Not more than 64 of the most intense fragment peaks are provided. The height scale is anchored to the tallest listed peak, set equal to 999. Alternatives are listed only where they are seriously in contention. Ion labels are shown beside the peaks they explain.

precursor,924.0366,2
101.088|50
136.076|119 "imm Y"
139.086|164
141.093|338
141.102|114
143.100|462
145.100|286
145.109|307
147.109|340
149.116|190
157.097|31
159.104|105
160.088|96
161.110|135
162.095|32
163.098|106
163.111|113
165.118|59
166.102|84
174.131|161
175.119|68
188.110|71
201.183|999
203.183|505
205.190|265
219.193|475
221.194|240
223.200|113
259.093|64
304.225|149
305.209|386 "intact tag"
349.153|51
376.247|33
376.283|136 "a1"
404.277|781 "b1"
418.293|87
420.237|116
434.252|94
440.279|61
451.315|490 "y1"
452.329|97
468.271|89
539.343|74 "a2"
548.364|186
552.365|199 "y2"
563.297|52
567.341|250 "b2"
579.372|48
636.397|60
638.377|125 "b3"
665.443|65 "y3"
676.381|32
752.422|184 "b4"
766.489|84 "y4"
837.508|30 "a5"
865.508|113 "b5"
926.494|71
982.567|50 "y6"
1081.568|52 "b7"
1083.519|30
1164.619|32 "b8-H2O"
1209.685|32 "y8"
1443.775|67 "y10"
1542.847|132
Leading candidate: [iTRAQ8plex]-VYANLSETITK[iTRAQ8plex] 0.99
PTMs: an iTRAQ 8-plex tag on the N-terminus and an iTRAQ 8-plex tag on K11
Calculated mass: 1846.0661 Da
Mass error: -4.1 ppm
Intensity explained: 31%
Backbone bonds with an ion: 9 of 10
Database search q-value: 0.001

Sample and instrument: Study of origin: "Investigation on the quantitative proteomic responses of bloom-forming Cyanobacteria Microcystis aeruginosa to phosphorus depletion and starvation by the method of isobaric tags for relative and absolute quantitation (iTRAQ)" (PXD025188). Sample source (organism): Microcystis aeruginosa. Sample details: strain: FACHB-905; material: cells; medium: BG-11 with varied phosphorus; time: 7 days; mixed conditions: phosphorus 5.4 mg/L (2 replicates), 0.054 mg/L (3 replicates), 0 mg/L (3 replicates); fraction: SCX fraction 6. Digestion: trypsin. For these measurements the instrument was Q Exactive HF and fragmentation was done by HCD.